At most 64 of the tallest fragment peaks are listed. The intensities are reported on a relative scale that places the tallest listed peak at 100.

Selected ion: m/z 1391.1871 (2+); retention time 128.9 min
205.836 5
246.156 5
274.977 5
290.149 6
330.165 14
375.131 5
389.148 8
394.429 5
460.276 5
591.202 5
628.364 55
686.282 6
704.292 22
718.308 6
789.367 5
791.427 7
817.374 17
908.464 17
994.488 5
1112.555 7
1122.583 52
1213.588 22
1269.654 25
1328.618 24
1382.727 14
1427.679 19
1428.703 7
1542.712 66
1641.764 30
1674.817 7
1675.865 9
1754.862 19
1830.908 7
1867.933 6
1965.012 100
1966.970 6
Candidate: ITDVC[+57.0215]DLPLLVDVDTGFGSSAFNVAR [firm, 99%]
Chemical formula: C122H193N31O41S
Calculated monoisotopic mass: 2780.3691 Da
Bonds covered: 13 of 25
Protein: 2-methylisocitrate lyase (prpB, Q9I5E2)
Organism: Pseudomonas aeruginosa
Precursor neutral mass: 2780.360 Da
Order not shown by the fragments: I1-D3, V4-D6, G16-F17, G18-V24, A25-R26
Peak identities:
205.836 5 ?
246.156 5 y(2)
274.977 5 ?
290.149 6 ?
330.165 14 b(3)
375.131 5 internal-DVC[+57.0215]
389.148 8 internal-C[+57.0215]DL
394.429 5 ?
460.276 5 ?
591.202 5 ?
628.364 55 ?
686.282 6 b(6)-H2O
704.292 22 b(6)
718.308 6 ?
789.367 5 ?
791.427 7 ?
817.374 17 b(7)
908.464 17 y(9)
994.488 5 ?
1112.555 7 y(11)
1122.583 52 b(10)-H2O
1213.588 22 y(12)
1269.654 25 ?
1328.618 24 y(13)
1382.727 14 ?
1427.679 19 y(14)
1428.703 7 ?
1542.712 66 y(15)
1641.764 30 y(16)
1674.817 7 ?
1675.865 9 ?
1754.862 19 y(17)
1830.908 7 ?
1867.933 6 y(18)
1965.012 100 y(19)
1966.970 6 ?

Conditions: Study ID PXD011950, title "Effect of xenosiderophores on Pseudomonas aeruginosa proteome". Taxonomy: Pseudomonas aeruginosa PAO1. The study asks how Pseudomonas aeruginosa changes its proteome when it senses siderophores made by other microbes (xenosiderophores). PAO1 was grown under iron starvation with or without different xenosiderophores, and cell lysates were analysed by shotgun proteomics in biological triplicates. Experimental condition: strain: PAO1; material: cell lysate; medium: iron-starvation medium. Proteolytic enzyme: trypsin. The instrument was Q Exactive.